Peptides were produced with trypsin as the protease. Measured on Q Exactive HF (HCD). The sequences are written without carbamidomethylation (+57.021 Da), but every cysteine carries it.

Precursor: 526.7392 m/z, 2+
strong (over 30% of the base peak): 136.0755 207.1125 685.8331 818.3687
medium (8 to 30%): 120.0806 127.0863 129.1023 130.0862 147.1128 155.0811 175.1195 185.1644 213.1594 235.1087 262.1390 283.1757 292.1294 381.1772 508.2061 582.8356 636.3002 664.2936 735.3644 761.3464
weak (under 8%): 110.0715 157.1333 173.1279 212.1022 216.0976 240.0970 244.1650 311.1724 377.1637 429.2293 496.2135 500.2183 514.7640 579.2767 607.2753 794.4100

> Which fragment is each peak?
136.0755 → imm(Y)
207.1125 → a2
818.3687 → y8
381.1772 → y7++
664.2936 → y6
262.1390 → y2
129.1023 → y1-H2O
508.2061 → y4
761.3464 → y7
235.1087 → b2
155.0811 → GP internal
127.0863 → GP-CO internal
147.1128 → y1
292.1294 → b3
130.0862 → y1-NH3
377.1637 → y3
212.1022 → GPG internal
500.2183 → PGVMD internal
607.2753 → y5
311.1724 → GPGV internal

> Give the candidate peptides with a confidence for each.
AYGPGVMDDK, 99%

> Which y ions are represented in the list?
y1, y2, y3, y4, y5, y6, y7 and y8.